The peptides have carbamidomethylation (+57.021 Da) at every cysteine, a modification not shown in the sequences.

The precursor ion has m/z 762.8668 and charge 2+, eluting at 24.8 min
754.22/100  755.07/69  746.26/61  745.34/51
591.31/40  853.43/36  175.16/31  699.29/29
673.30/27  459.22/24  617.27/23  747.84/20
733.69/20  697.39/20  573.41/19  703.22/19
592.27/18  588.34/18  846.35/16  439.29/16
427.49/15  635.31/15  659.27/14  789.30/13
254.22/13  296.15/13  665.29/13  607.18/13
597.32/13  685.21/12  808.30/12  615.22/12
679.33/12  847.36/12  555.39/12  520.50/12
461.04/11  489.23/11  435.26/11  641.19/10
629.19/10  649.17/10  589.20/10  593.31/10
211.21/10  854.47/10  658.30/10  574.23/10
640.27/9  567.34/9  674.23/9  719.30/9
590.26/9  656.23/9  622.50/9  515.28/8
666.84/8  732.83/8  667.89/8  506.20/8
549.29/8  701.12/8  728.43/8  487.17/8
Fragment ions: y1 175.16 | b2-NH3 211.21 | y4 461.04 | y6-H2O 617.27 | y6 635.31 | b6 679.33 | b7-NH3 719.30 | precursor-H2O²⁺ 754.22 | y8 789.30 | y9 846.35
Possible identities:
1) AREQGHGPGSSSQAR: 0.99
Monoisotopic mass: 1523.7189 Da
Precursor error: +0.1 ppm
Intensity explained: 21%
Source protein: Insulin-like growth factor 2 mRNA-binding protein 2 (Igf2bp2, Q5SF07)
Residues: 169-183
Order not shown by the fragments: A1-H6, P8-G9, S12-A14

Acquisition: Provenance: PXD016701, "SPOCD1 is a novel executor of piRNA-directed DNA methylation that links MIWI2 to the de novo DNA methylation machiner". The sample material stems from Mus musculus. Sample conditions: material: foetal testis; time: embryonic day 16.5; genotype: Spocd1 HA-tagged (Spocd1HA/+); treatment: benzonase; extract: anti-HA immunoprecipitation. Proteins were proteolysed with trypsin. Acquisition details: instrument Orbitrap Fusion Lumos, fragmentation HCD. Fragment m/z values are accurate only to about 0.5.